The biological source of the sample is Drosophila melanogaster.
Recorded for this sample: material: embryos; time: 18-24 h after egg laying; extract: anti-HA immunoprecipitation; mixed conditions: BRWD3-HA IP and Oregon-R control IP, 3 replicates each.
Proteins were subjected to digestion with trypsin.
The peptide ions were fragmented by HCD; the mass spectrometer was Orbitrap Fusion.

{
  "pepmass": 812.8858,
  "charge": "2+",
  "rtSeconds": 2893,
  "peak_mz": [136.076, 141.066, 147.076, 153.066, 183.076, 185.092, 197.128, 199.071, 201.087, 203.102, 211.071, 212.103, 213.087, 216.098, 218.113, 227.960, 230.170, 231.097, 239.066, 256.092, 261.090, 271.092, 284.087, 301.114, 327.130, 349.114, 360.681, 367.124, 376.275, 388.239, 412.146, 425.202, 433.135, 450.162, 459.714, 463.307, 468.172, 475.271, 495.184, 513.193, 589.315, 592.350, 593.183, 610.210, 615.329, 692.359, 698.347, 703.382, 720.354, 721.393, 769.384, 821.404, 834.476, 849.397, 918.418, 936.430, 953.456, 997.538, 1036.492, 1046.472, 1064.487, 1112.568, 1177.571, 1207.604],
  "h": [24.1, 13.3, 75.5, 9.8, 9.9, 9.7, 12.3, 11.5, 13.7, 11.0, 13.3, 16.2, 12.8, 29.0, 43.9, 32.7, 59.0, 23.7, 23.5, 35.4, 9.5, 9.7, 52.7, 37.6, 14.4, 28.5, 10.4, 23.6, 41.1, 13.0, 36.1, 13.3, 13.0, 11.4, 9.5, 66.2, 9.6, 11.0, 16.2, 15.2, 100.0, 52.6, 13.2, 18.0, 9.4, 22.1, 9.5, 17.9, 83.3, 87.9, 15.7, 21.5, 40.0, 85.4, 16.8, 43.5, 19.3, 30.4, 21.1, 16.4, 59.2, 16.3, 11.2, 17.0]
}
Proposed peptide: [+229.1629]-SASNMESQLTEAQ
Conf.: 99%
Also possible: none in contention
Precursor mass error: -2.6 ppm | Share of listed intensity explained: 40% | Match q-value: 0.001 | Cleavage: one end was not made by the enzyme | Order taken from the database: S1-A2, T10-E11
Identified fragments:
- 147.076: y1
- 218.113: y2
- 388.239: b2
- 475.271: b3
- 589.315: b4
- 720.354: b5
- 849.397: b6
- 936.430: b7
- 1064.487: b8
- 1177.571: b9
- 201.087: y2-NH3
- 918.418: b7-H2O
- 1046.472: b8-H2O
- 692.359: a5
- 821.404: a6
- 1036.492: a8
- 230.170: whole tag